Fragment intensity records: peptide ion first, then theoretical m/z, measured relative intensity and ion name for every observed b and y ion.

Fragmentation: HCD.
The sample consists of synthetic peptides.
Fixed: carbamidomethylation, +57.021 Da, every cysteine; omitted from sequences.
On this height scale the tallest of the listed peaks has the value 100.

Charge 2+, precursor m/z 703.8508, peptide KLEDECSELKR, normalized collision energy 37
(175.119 | 89) [y1] (242.186 | 20) [b2] (416.298 | 24) [y3] (486.256 | 15) [b4]
(632.373 | 15) [y5] (792.403 | 26) [y6] (921.446 | 44) [y7] (1036.473 | 53) [y8]
(1165.515 | 100) [y9] (1278.599 | 69) [y10]

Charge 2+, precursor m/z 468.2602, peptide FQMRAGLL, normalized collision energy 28
(132.102 | 67) [y1] (245.186 | 19) [y2] (276.134 | 15) [b2] (529.346 | 13) [y5]
(563.276 | 4) [b4] (660.386 | 100) [y6] (691.334 | 10) [b6] (788.445 | 27) [y7]
(804.419 | 31) [b7]

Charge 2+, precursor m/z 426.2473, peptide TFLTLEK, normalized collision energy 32
(147.113 | 19) [y1] (249.123 | 34) [b2] (276.155 | 36) [y2] (362.207 | 7) [b3]
(375.723 | 1) [y6^2+] (389.239 | 30) [y3] (463.255 | 1) [b4] (490.287 | 51) [y4]
(603.371 | 100) [y5] (750.440 | 16) [y6]

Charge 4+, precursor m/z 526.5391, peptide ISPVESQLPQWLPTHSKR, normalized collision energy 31
(175.119 | 10) [y1] (201.123 | 24) [b2] (280.168 | 3) [y7^3+] (298.176 | 2) [b3]
(303.214 | 2) [y2] (342.194 | 3) [y8^3+] (363.206 | 17) [y6^2+] (390.246 | 3) [y3]
(397.245 | 2) [b4] (417.232 | 60) [y10^3+] (419.748 | 10) [y7^2+] (454.926 | 4) [y11^3+]
(512.788 | 18) [y8^2+] (526.623 | 44) [y13^3+] (576.817 | 9) [y9^2+] (613.319 | 5) [b6]
(625.344 | 100) [y10^2+] (635.011 | 5) [y16^3+] (681.886 | 11) [y11^2+] (725.405 | 49) [y6]
(741.378 | 25) [b7] (838.489 | 8) [y7] (853.952 | 4) [y14^2+] (854.462 | 9) [b8]
(1024.569 | 13) [y8]

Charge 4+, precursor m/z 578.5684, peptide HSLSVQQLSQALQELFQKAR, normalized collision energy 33
(175.119 | 8) [y1] (217.131 | 6) [y5^3+] (225.098 | 9) [b2] (246.156 | 9) [y2]
(326.674 | 26) [b6^2+] (338.182 | 9) [b3] (374.251 | 9) [y3] (390.704 | 14) [b7^2+]
(425.214 | 34) [b4] (447.246 | 6) [b8^2+] (490.762 | 6) [b9^2+] (502.310 | 12) [y4]
(510.285 | 13) [y8^2+] (524.283 | 48) [b5] (566.827 | 27) [y9^2+] (602.346 | 38) [y10^2+]
(649.378 | 20) [y5] (652.341 | 38) [b6] (666.375 | 22) [y11^2+] (709.891 | 100) [y12^2+]
(710.881 | 29) [b13^2+] (762.462 | 15) [y6] (766.433 | 46) [y13^2+] (780.400 | 45) [b7]
(830.462 | 24) [y14^2+] (891.505 | 27) [y7] (893.484 | 9) [b8] (1019.563 | 27) [y8]
(1132.647 | 12) [y9] (1203.684 | 9) [y10]

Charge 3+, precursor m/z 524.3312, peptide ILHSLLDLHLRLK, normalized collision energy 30
(147.113 | 6) [y1] (227.175 | 15) [b2] (260.197 | 3) [y2] (333.724 | 21) [y5^2+]
(364.234 | 20) [b3] (390.266 | 67) [y6^2+] (396.734 | 3) [b7^2+] (416.298 | 6) [y3]
(447.780 | 4) [y7^2+] (451.266 | 7) [b4] (504.322 | 7) [y8^2+] (521.806 | 3) [b9^2+]
(529.382 | 25) [y4] (560.864 | 7) [y9^2+] (604.380 | 65) [y10^2+] (656.398 | 1) [b11^2+]
(666.441 | 12) [y5] (672.909 | 100) [y11^2+] (729.451 | 14) [y12^2+] (779.525 | 6) [y6]
(792.461 | 20) [b7] (894.552 | 6) [y7] (905.545 | 4) [b8] (1007.636 | 3) [y8]
(1120.720 | 4) [y9] (1207.752 | 4) [y10]

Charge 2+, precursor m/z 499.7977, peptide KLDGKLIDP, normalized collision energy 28
(116.071 | 100) [y1] (231.098 | 33) [y2] (242.186 | 6) [b2] (344.182 | 1) [y3]
(357.213 | 7) [b3] (384.753 | 3) [b7^2+] (414.235 | 6) [b4] (442.266 | 58) [b8^2+]
(542.330 | 6) [b5] (655.414 | 5) [b6] (757.409 | 17) [y7] (768.498 | 16) [b7]
(870.493 | 10) [y8]

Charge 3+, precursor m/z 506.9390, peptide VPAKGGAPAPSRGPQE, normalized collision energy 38
(148.060 | 11) [y1] (197.128 | 6) [b2] (268.166 | 3) [b3] (276.119 | 1) [y2]
(291.174 | 1) [b7^2+] (339.700 | 16) [b8^2+] (373.172 | 3) [y3] (375.219 | 3) [b9^2+]
(385.693 | 36) [y7^2+] (396.261 | 2) [b4] (421.212 | 1) [y8^2+] (430.193 | 3) [y4]
(453.282 | 1) [b5] (469.738 | 1) [y9^2+] (510.303 | 2) [b6] (545.312 | 1) [b12^2+]
(573.823 | 1) [b13^2+] (581.341 | 28) [b7] (586.294 | 4) [y5] (626.326 | 4) [y13^2+]
(661.844 | 2) [y14^2+] (673.326 | 20) [y6] (678.393 | 1) [b8] (686.378 | 1) [b15^2+]
(710.371 | 4) [y15^2+] (749.430 | 9) [b9] (770.379 | 100) [y7] (841.416 | 10) [y8]
(938.469 | 11) [y9] (1009.506 | 1) [y10] (1066.528 | 1) [y11] (1123.549 | 4) [y12]
(1251.644 | 1) [y13]

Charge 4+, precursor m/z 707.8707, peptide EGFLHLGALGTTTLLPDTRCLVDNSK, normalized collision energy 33
(147.113 | 7) [y1] (187.071 | 3) [b2] (234.145 | 8) [y2] (334.140 | 4) [b3]
(348.188 | 16) [y3] (349.187 | 3) [b6^2+] (413.216 | 2) [b8^2+] (435.547 | 7) [y11^3+]
(463.215 | 9) [y4] (469.758 | 1) [b9^2+] (473.242 | 1) [y12^3+] (498.269 | 2) [b10^2+]
(546.777 | 53) [y9^2+] (548.793 | 3) [b11^2+] (562.283 | 3) [y5] (584.283 | 7) [b5]
(604.290 | 3) [y10^2+] (652.817 | 100) [y11^2+] (665.362 | 3) [b19^3+] (675.367 | 3) [y6]
(692.365 | 1) [y19^3+] (697.367 | 9) [b6] (709.359 | 44) [y12^2+] (754.388 | 4) [b7]
(765.901 | 23) [y13^2+] (789.423 | 1) [b22^3+] (816.425 | 22) [y14^2+] (825.425 | 15) [b8]
(866.949 | 10) [y15^2+] (881.471 | 1) [y24^3+] (917.472 | 2) [y16^2+] (938.509 | 8) [b9]
(945.983 | 5) [y17^2+] (991.499 | 1) [y8] (995.531 | 7) [b10] (997.539 | 1) [b19^2+]
(1092.547 | 4) [y9] (1096.579 | 3) [b11] (1304.626 | 11) [y11] (1417.710 | 1) [y12]

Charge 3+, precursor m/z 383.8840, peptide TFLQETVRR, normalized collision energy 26
(175.119 | 4) [y1] (249.123 | 6) [b2] (266.172 | 1) [y4^2+] (330.693 | 1) [y5^2+]
(394.722 | 17) [y6^2+] (451.264 | 100) [y7^2+] (524.799 | 28) [y8^2+] (531.336 | 1) [y4]
(660.379 | 1) [y5]

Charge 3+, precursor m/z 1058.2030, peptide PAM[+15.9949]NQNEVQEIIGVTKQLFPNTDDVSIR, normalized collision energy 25
(169.097 | 9) [b2] (175.119 | 12) [y1] (316.133 | 19) [b3] (375.235 | 6) [y3]
(430.175 | 7) [b4] (474.303 | 14) [y4] (508.754 | 6) [y9^2+] (558.234 | 11) [b5]
(589.330 | 11) [y5] (672.277 | 7) [b6] (766.907 | 11) [y13^2+] (801.320 | 9) [b7]
(817.431 | 13) [y14^2+] (895.476 | 26) [y16^2+] (900.388 | 10) [b8] (919.448 | 5) [y8]
(948.978 | 9) [b17^2+] (952.018 | 18) [y17^2+] (1005.520 | 14) [b18^2+] (1008.560 | 6) [y18^2+]
(1016.501 | 100) [y9] (1073.081 | 7) [y19^2+] (1079.054 | 13) [b19^2+] (1137.110 | 16) [y20^2+]
(1157.489 | 8) [b10] (1163.569 | 39) [y10] (1186.645 | 11) [y21^2+] (1251.166 | 11) [y22^2+]
(1270.573 | 10) [b11] (1276.653 | 25) [y11] (1308.187 | 21) [y23^2+] (1383.657 | 7) [b12]
(1404.712 | 16) [y12] (1429.238 | 15) [y25^2+] (1440.679 | 5) [b13]

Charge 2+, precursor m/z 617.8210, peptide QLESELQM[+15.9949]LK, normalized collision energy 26
(147.113 | 24) [y1] (242.150 | 41) [b2] (260.197 | 15) [y2] (371.193 | 20) [b3]
(407.232 | 32) [y3] (432.728 | 11) [y7^2+] (458.225 | 2) [b4] (497.250 | 3) [y8^2+]
(535.291 | 52) [y4] (587.267 | 2) [b5] (648.375 | 89) [y5] (700.351 | 2) [b6]
(777.417 | 44) [y6] (828.410 | 2) [b7] (864.450 | 98) [y7] (993.492 | 100) [y8]
(1106.576 | 9) [y9]

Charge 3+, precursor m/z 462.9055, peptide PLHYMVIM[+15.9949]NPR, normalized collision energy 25
(175.119 | 3) [y1] (211.144 | 1) [b2] (256.137 | 5) [b4^2+] (267.129 | 3) [y4^2+]
(272.172 | 12) [y2] (321.657 | 15) [b5^2+] (323.671 | 19) [y5^2+] (348.203 | 10) [b3]
(371.191 | 20) [b6^2+] (373.205 | 5) [y6^2+] (386.215 | 29) [y3] (427.733 | 6) [b7^2+]
(501.251 | 4) [b8^2+] (511.266 | 20) [b4] (533.250 | 70) [y4] (588.786 | 2) [y9^2+]
(642.307 | 44) [b5] (646.334 | 49) [y5] (741.375 | 100) [b6] (745.403 | 19) [y6]
(854.459 | 9) [b7] (876.443 | 2) [y7] (1039.506 | 1) [y8]

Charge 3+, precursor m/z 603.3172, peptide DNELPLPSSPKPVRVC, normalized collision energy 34
(179.048 | 5) [y1] (230.077 | 37) [b2] (278.117 | 1) [y2] (315.673 | 1) [y5^2+]
(359.120 | 33) [b3] (379.721 | 1) [y6^2+] (428.247 | 3) [y7^2+] (434.218 | 1) [y3]
(471.763 | 6) [y8^2+] (472.204 | 1) [b4] (515.279 | 4) [y9^2+] (533.286 | 1) [y4]
(563.805 | 100) [y10^2+] (620.348 | 11) [y11^2+] (630.339 | 13) [y5] (668.874 | 46) [y12^2+]
(725.416 | 9) [y13^2+] (758.434 | 1) [y6] (789.937 | 2) [y14^2+] (855.487 | 15) [y7]
(942.519 | 4) [y8] (1029.551 | 4) [y9] (1126.604 | 20) [y10] (1239.688 | 1) [y11]
(1336.741 | 1) [y12]